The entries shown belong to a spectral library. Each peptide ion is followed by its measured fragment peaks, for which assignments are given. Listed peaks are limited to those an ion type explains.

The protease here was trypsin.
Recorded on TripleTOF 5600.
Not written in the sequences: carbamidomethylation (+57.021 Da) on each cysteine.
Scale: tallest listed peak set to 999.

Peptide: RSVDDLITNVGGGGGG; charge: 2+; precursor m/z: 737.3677
172.072 54 y3-H2O
216.100 83 TN internal
229.094 131 y4-H2O
304.127 232 y5
361.149 596 y6
458.238 131 b4
460.221 330 y7
573.264 558 b5
642.823 89 b13++
658.279 95 y9-NH3
675.307 336 y9
686.352 392 b6
699.858 113 b15++
771.438 232 a7
799.433 999 b7
882.460 131 b8-H2O
900.474 250 b8
1014.519 540 b9
1085.597 339 a10
1113.590 548 b10
1170.597 138 b11
1227.628 64 b12
Confidence in the match: very high

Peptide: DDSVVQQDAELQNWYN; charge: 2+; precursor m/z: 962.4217
136.075 55 immonium Y
159.092 56 immonium W
279.097 42 y2-NH3
296.124 232 y2
300.084 172 b3-H2O
318.099 75 b3
399.153 172 b4-H2O
417.161 155 b4
429.191 42 QNW internal
464.190 66 y3-H2O
471.218 44 VQQD internal
482.202 94 y3
498.216 53 b5-H2O
516.234 276 b5
596.247 203 y4
644.287 111 b6
724.306 164 y5
772.349 160 b7
820.372 38 y6-NH3
837.395 164 y6
887.375 91 b8
940.407 37 b9-H2O
958.397 131 b9
966.451 89 y7
1037.468 34 y8
1069.447 42 b10-H2O
1087.453 211 b10
1152.481 80 y9
1182.533 47 b11-H2O
1200.542 130 b11
1280.558 125 y10
1328.594 209 b12
1391.590 42 y11-NH3
1408.612 192 y11
1442.617 94 b13
1507.702 94 y12
1628.732 254 b14
1791.802 115 b15
1923.843 999 parent
Confidence in the match: very high